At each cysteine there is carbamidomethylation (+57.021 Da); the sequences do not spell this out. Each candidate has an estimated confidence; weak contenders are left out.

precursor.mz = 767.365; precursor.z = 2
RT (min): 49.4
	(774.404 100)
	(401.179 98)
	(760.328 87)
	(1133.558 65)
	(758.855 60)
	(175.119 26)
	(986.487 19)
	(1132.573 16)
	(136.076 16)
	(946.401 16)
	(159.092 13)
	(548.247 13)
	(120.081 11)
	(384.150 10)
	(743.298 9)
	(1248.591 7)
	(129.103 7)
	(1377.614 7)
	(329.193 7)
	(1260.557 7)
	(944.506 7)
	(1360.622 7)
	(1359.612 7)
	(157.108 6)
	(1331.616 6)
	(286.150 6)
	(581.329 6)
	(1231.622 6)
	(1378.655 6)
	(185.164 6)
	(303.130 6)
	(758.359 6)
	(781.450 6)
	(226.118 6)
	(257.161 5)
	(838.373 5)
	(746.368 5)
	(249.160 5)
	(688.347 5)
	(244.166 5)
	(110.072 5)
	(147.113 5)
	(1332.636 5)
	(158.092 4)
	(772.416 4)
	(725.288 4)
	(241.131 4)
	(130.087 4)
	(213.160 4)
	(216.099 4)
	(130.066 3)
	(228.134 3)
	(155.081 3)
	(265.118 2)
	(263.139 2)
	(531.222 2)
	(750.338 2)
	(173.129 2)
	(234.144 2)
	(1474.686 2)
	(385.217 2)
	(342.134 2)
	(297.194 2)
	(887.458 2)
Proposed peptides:
- REDFPDWWQVR, confident
Formula: C71H96N20O19
Calculated mass: 1532.7161 Da
Protein: Cytoplasmic tyrosine-protein kinase BMX (BMX, P51813)
Organism: Homo sapiens
Residues whose order the peaks leave open: P5-D6, W8-Q9
Fragment annotation: 175.12 (y1+), 774.40 (y5+), 986.49 (y7+), 1133.56 (y8+), 1248.59 (y9+), 1377.61 (y10+), 286.15 (b2+), 401.18 (b3+), 548.25 (b4+), 760.33 (b6+), 946.40 (b7+), 1260.56 (b9+), 1359.61 (b10+), 157.11 (y1-H2O+), 158.09 (y1-NH3+), 257.16 (y2-NH3+), 385.22 (y3-NH3+), 384.15 (b3-NH3+), 531.22 (b4-NH3+), 743.30 (b6-NH3+), 1331.62 (a10+), 758.36 (p-H2O++), 758.86 (p-NH3++), 228.13 (QV internal), 120.08 (imm F), 159.09 (imm W), 1360.62 (b10+ 13C)
Probable second peptide in the scan: SSQVGMYTVSLFSK/2 at m/z 767.39, with 147.11 (y1+), 234.14 (y2+), 303.13 (b3+), 581.33 (y5+), 781.45 (y7+), 944.51 (y8+), 1132.57 (y10+)

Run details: The sample was prepared from Homo sapiens. Fragmentation = HCD.